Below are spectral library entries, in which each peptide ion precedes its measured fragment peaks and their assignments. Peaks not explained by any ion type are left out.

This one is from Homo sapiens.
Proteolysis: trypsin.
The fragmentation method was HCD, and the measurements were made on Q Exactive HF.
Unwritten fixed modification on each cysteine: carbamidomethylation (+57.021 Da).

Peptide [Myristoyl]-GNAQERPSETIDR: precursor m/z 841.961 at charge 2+
1508.798 (0.838) b12
1393.757 (0.111) b11
1280.672 (0.126) b10
1213.574 (0.082) y10-NH3
1179.635 (0.221) b9
1085.528 (0.126) y9-NH3
956.478 (0.132) y8-NH3
866.505 (0.169) b6
833.446 (0.385) p-NH3²⁺
832.958 (0.252) p-H2O²⁺
817.405 (0.365) y7
799.393 (0.051) y7-H2O
615.805 (0.039) y10²⁺
504.279 (0.211) y4
487.261 (0.257) y8²⁺
453.306 (0.100) b3
403.231 (0.035) y3
382.271 (0.174) b2
273.120 (0.079) y2-NH3
268.227 (0.077) b1
215.139 (0.059) int TI
197.129 (0.040) int TI-H2O
187.145 (0.072) int TI-CO
186.086 (0.038) int NA
175.119 (1.000) y1
158.093 (0.064) y1-NH3
Reliability: 85%